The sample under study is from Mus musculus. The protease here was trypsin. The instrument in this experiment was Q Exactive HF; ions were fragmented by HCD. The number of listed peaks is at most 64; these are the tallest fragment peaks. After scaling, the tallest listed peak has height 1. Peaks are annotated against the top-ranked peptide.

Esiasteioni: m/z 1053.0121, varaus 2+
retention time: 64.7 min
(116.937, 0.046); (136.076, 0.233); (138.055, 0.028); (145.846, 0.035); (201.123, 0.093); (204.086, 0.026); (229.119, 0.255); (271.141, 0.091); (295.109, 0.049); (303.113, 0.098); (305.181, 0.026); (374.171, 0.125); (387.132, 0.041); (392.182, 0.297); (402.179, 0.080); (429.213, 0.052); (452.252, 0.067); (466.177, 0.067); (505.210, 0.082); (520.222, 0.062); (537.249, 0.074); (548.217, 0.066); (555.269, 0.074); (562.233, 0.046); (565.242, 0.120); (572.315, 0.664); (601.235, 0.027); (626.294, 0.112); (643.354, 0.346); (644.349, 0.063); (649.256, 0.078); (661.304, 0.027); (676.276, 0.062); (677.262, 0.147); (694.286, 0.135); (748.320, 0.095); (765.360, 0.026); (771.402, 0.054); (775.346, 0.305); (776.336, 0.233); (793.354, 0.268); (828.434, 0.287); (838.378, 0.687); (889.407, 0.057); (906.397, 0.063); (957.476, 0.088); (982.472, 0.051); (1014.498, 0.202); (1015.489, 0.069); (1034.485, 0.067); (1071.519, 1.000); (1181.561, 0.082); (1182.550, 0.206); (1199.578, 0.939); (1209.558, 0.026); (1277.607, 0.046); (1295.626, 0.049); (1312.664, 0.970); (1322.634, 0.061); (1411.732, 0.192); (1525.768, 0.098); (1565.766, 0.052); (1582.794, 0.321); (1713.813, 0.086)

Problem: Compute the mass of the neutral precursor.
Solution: By the relation M = (m/z − 1.00728) × 2, M is 2104.010 Da.

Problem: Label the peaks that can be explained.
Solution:
ion	m/z
y5	572.32
y6	643.35
y8	828.43
y9	957.48
y10	1014.50
y11	1071.52
y12	1199.58
y13	1312.66
y14	1411.73
y15	1525.77
y16	1582.79
b2	229.12
b3	392.18
b6	694.29
b7	793.35
y12-H2O	1181.56
y12-NH3	1182.55
y13-NH3	1295.63
y16-NH3	1565.77
b3-H2O	374.17
b4-H2O	505.21
b5-H2O	562.23
b6-H2O	676.28
b6-NH3	677.26
b7-H2O	775.35
b7-NH3	776.34
b8-NH3	889.41
a2	201.12
a7	765.36
internal GNV	271.14
internal YM	295.11
internal MGN	303.11
internal MGNV	402.18
internal YMGN	466.18
immonium Y	136.08

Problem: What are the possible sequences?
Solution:
  EVYMGNVIQGGEGQAPTRQA (99%)

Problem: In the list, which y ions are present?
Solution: y5, y6, y8, y9, y10, y11, y12, y13, y14, y15 and y16.

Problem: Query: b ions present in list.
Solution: b2, b3, b6 and b7.

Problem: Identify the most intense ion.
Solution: The peak at m/z 1071.519 is the ion y11, which here means the last 11 residues (GGEGQAPTRQA), charge 1+.